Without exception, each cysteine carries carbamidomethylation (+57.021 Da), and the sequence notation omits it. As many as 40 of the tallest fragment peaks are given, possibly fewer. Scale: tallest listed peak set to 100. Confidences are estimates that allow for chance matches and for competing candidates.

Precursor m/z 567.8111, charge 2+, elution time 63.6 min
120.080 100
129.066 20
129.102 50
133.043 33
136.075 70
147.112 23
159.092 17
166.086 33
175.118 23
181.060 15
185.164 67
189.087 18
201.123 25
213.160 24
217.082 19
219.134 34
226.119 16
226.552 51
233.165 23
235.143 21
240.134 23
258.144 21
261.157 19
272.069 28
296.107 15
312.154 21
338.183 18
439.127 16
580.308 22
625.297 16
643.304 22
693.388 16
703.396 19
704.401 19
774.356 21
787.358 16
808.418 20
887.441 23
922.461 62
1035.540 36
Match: VLNDLIEYR
Conf.: firm, 99%
Next best: none
Mods: none
Molecular formula: C51H83N13O16
Mass error: -0.4 ppm
Bond coverage: 7 of 8
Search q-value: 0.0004
Protein's organism: Fervidobacterium pennivorans
Observed mass: 1133.608 Da
Ion assignments:
120.080 100 unknown
129.066 20 unknown
129.102 50 unknown
133.043 33 unknown
136.075 70 imm Y
147.112 23 unknown
159.092 17 unknown
166.086 33 unknown
175.118 23 y1
181.060 15 unknown
185.164 67 a2
189.087 18 unknown
201.123 25 unknown
213.160 24 b2
217.082 19 unknown
219.134 34 unknown
226.119 16 unknown
226.552 51 unknown
233.165 23 unknown
235.143 21 unknown
240.134 23 unknown
258.144 21 unknown
261.157 19 unknown
272.069 28 unknown
296.107 15 unknown
312.154 21 unknown
338.183 18 y2
439.127 16 unknown
580.308 22 y4
625.297 16 unknown
643.304 22 unknown
693.388 16 y5
703.396 19 unknown
704.401 19 unknown
774.356 21 unknown
787.358 16 unknown
808.418 20 y6
887.441 23 unknown
922.461 62 y7
1035.540 36 y8

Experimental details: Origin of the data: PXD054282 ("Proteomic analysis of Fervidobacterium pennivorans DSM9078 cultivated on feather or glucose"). The origin of the sample is Fervidobacterium pennivorans DSM 9078. Protease: trypsin. Instrument of acquisition: Orbitrap Exploris 480.